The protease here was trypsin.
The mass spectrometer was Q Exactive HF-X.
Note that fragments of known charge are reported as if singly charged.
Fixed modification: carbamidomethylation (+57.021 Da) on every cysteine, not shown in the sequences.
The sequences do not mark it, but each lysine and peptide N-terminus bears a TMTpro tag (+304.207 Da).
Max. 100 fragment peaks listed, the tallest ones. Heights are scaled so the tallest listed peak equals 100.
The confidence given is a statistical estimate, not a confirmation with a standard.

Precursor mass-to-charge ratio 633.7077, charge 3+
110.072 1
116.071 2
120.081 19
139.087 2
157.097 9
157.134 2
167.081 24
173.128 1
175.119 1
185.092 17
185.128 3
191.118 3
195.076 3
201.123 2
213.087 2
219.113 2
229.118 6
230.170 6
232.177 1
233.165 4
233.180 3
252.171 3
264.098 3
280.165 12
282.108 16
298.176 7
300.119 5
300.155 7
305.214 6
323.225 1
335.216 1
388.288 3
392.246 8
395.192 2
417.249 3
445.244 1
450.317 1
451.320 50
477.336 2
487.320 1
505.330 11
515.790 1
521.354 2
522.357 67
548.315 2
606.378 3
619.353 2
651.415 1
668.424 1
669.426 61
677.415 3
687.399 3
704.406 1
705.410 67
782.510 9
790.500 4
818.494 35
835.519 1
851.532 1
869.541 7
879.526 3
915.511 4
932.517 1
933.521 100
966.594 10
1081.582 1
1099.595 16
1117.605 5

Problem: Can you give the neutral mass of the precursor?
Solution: 1898.101 Da. Working: subtract the proton mass 1.00728 from the m/z, then multiply by 3.

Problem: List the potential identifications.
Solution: SLEALDPSLFAK 0.99

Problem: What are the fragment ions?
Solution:
mz,ion
451.320,y1 +K
522.357,y2 +A
669.426,y3 +F
335.216,y3(2+)
782.510,y4 +L
869.541,y5 +S
966.594,y6 +P
392.246,b1 +S
505.330,b2 +L
705.410,b4 +EA
818.494,b5 +L
933.521,b6 +D
1117.605,b8 +PS
651.415,y3-H2O
851.532,y5-H2O
487.320,b2-H2O
687.399,b4-H2O
915.511,b6-H2O
1099.595,b8-H2O
477.336,a2
606.378,a3
677.415,a4
790.500,a5
157.097,int(PS-CO)
157.134,int(AL-CO)
167.081,int(PS-H2O)
173.128,int(SL-CO)
185.092,int(PS)
185.128,int(AL)
191.118,int(FA-CO)
201.123,int(SL)
213.087,int(DP)
219.113,int(FA)
229.118,int(LD)
280.165,int(PSL-H2O)
282.108,int(DPS-H2O)
298.176,int(PSL)
300.119,int(DPS)
300.155,int(ALD)
445.244,int(PSLF)
120.081,F immonium
305.214,cleaved tag

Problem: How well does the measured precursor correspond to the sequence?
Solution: The error is +0.1 ppm, given a calculated m/z of 633.7076.